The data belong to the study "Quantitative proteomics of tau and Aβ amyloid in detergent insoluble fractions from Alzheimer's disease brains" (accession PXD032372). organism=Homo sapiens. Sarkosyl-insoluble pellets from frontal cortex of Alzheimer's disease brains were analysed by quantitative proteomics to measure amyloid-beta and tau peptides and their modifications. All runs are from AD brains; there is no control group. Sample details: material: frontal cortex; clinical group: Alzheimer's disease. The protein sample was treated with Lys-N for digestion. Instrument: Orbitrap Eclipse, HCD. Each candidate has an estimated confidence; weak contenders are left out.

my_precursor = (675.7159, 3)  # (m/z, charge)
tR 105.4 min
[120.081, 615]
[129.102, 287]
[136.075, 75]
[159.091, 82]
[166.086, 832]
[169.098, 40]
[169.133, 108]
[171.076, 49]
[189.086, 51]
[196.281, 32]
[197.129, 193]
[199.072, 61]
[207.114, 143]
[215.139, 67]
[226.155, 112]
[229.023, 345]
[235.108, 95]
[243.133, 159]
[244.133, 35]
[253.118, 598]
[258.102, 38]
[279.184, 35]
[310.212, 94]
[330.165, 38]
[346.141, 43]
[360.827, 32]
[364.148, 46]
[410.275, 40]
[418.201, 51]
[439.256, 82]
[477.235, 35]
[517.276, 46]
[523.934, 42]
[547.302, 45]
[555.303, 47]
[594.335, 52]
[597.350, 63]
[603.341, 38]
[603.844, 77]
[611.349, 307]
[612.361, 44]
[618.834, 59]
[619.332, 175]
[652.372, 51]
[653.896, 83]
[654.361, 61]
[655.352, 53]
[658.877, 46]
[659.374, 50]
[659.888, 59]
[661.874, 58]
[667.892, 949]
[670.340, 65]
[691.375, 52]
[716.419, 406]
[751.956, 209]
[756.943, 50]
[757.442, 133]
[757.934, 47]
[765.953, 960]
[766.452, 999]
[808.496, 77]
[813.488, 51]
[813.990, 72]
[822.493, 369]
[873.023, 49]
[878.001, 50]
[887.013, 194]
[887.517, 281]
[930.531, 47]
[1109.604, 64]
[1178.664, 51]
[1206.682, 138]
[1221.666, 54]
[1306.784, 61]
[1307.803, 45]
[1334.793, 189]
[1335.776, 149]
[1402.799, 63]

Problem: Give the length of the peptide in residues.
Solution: Peptide length = 18 residues.

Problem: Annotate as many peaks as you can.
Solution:
mz,ion
166.086,y1 +F
253.118,y2 +S
226.155,b2 +KP
410.275,b4 +AL
611.349,b11^2+
667.892,b12^2+ +L
716.419,b13^2+ +P
765.953,b14^2+ +V
822.493,b15^2+ +L
887.013,b16^2+ +E
930.531,b17^2+ +S
235.108,y2-18
364.148,y3-18
477.235,y4-18
279.184,b3-18
197.129,b4-17^2+
659.374,b12-17^2+
756.943,b14-18^2+
757.442,b14-17^2+
813.488,b15-18^2+
169.098,PA internal
215.139,LE-28 internal
243.133,LE internal
310.212,LPV internal
330.165,LES internal
439.256,PVLE internal
120.081,imm(F)
766.452,b14^2+ iso1
813.990,b15-18^2+ iso1
887.517,b16^2+ iso1

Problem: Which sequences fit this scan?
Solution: {"KPALEDLRQGLLPVLESF": 0.99}

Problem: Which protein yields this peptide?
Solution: Apolipoprotein A-I (APOA1, P02647), residues 232 to 249.

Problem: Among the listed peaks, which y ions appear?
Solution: y1 and y2.